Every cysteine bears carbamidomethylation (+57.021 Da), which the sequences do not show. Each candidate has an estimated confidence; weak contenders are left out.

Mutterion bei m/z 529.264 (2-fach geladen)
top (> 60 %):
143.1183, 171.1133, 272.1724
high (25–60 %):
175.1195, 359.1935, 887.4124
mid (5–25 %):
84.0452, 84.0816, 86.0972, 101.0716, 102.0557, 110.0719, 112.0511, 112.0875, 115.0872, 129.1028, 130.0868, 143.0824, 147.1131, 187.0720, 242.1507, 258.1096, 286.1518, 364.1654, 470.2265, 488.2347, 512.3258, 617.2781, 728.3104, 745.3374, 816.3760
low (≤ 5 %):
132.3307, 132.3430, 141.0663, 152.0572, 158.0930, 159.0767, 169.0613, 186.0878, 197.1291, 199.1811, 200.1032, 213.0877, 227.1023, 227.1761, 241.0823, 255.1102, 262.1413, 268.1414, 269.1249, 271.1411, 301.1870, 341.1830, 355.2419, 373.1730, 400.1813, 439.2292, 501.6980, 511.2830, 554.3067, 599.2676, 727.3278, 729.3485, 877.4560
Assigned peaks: 147.1131 y1 +K; 262.1413 y2 +D; 359.1935 y3 +P; 488.2347 y4 +E; 617.2781 y5 +E; 745.3374 y6 +Q; 373.1730 y6^2; 816.3760 y7 +A; 887.4124 y8 +A; 171.1133 b2 +AV; 242.1507 b3 +A; 129.1028 y1-H2O; 130.0868 y1-NH3; 341.1830 y3-H2O; 470.2265 y4-H2O; 599.2676 y5-H2O; 727.3278 y6-H2O; 728.3104 y6-NH3; 364.1654 y6-H2O^2; 400.1813 y7-NH3^2; 143.1183 a2; 115.0872 int AA-CO; 143.0824 int AA; 200.1032 int AQ; 213.0877 int PD; 227.1023 int EP; 258.1096 int QE; 271.1411 int AAQ; 84.0452 imm(E-H2O); 84.0816 imm(K-NH3); 101.0716 imm(Q); 102.0557 imm(E)
Possible identities:
  AVAAQEEPDK | 99%
Modifications: none | Chemical formula: C44H72N12O18 | Calculated monoisotopic mass: 1056.5088 Da | Explained intensity: 64% | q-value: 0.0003 | Protein match: Lysine-specific demethylase 9 (RSBN1, Q5VWQ0) | Observed mass: 1056.513 Da

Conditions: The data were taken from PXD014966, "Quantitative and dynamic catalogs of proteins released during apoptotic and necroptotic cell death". Sample source (organism): Homo sapiens. The sample: time: 7 h; method: label-free. Protein digestion was performed with trypsin. Fragmentation method: HCD.